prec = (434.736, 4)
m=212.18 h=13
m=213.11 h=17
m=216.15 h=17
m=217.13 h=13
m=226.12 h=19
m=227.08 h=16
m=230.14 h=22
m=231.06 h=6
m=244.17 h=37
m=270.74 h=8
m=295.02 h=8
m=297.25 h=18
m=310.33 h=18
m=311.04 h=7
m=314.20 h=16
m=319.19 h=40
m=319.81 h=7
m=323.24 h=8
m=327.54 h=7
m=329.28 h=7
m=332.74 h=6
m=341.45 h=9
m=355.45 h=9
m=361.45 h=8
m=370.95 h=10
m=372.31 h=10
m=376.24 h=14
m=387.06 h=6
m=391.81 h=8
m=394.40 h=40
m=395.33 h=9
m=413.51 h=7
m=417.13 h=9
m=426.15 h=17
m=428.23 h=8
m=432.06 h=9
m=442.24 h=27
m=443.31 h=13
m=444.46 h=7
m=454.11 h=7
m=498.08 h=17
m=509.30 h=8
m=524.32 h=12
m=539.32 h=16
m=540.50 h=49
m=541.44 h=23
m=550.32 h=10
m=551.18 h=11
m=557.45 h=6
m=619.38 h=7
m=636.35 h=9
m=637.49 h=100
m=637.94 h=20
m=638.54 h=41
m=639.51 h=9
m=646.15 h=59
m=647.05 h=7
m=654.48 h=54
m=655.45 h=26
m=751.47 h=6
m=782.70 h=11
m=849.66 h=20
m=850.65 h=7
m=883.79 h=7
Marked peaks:
244.17  y2
372.31  y3
540.50  y5
270.74  y5^2
637.49  y6
319.19  y6^2
849.66  y8
646.15  y12^2
550.32  b10^2
751.47  y14-18^2
428.23  b4-18
654.48  b6-18
541.44  y5 iso1
655.45  b6-18 iso1
850.65  y8 iso1
Ranking:
1. SETKPESKPDPPAKPK	99%
Formula: C76H126N20O26
Calculated mass: 1734.9152 Da
Explained intensity: 43%
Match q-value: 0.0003
Observed mass: 1734.915 Da
Stretches of unproven order: S1-K4, P5-K8, P9-D10, P12-A13, P15-K16

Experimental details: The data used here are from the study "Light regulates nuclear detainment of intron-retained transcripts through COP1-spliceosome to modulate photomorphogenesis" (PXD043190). Sample from Arabidopsis thaliana. Sample conditions: genotype: DCS4 overexpression (Flag tag); treatment: immunoprecipitation bait DCS4 (Flag tag). The peptides result from digestion with trypsin. Measured on Orbitrap Fusion (HCD). Fragments were measured at unit resolution, so match them within 0.5 m/z.